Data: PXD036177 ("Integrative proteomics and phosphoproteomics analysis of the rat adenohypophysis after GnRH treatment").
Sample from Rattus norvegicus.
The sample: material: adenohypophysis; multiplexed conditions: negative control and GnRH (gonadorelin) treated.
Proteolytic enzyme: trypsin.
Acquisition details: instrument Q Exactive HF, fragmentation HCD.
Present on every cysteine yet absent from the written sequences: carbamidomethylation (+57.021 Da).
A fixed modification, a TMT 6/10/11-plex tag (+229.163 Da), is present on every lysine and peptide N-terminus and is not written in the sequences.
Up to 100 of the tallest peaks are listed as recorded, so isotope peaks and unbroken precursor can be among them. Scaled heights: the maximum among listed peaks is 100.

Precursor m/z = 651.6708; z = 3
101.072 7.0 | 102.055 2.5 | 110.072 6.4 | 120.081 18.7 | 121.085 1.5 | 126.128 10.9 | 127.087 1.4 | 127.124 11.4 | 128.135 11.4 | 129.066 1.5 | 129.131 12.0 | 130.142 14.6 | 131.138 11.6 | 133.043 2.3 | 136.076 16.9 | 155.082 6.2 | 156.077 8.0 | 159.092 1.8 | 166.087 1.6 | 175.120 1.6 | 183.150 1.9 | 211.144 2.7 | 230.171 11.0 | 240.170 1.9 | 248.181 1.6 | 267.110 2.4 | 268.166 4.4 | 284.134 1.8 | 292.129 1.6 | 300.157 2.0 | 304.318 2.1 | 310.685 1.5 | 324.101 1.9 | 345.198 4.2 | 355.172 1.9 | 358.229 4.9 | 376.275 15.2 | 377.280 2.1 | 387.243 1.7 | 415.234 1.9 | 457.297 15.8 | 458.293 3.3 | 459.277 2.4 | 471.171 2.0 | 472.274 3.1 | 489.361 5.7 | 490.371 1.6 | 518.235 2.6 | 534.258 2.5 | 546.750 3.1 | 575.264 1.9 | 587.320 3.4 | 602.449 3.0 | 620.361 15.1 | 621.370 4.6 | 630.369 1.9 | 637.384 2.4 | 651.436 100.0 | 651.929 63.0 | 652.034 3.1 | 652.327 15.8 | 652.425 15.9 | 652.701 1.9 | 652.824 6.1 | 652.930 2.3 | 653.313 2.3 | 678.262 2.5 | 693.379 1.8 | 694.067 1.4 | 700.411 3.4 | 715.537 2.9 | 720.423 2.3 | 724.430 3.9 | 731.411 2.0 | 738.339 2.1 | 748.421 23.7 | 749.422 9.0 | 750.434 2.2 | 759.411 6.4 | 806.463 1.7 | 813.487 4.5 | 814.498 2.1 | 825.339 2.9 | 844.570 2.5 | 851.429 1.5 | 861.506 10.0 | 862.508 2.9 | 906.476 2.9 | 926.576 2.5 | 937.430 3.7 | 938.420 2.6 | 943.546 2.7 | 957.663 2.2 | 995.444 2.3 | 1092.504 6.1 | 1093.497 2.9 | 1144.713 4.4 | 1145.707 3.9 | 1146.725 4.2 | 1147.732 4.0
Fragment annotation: Imm-Q 101.072 | Imm-H 110.072 | Imm-F 120.081 | Imm-F isotope 121.085 | tag reporter 126.128 | internal-PG-CO 127.087 | tag reporter 127.124 | tag reporter 128.135 | tag reporter 129.131 | tag reporter 130.142 | tag reporter 131.138 | Imm-C(cam) 133.043 | Imm-Y 136.076 | internal-PG 155.082 | y1+ 156.077 | internal-LP-CO 183.150 | internal-LP 211.144 | tag ion 230.171 | y2-NH3+ 267.110 | internal-LPG 268.166 | y2+ 284.134 | internal-YQ 292.129 | internal-CY 324.101 | y3+ 355.172 | b1+ 358.229 | internal-PGLF 415.234 | b2+ 457.297 | internal-FCY 471.171 | y4+ 518.235 | y9++ 546.750 | internal-PGLFC 575.264 | b3+ 620.361 | b3+ isotope 621.370 | y5+ 678.262 | a4+ 720.423 | b4+ 748.421 | b4+ isotope 749.422 | y6+ 825.339 | b5+ 861.506 | b5+ isotope 862.508 | y7+ 938.420 | y8+ 995.444 | y9+ 1092.504
First choice: QVYQLPGLFCYAQH
Posterior probability: 99%
Molecular formula: C88[13C]4H134N21[15N]O23S; Precursor error: +4.5 ppm; Matched intensity: 45%; Cleavages seen: 13 of 13; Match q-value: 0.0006; Order not fixed by the main ion series: none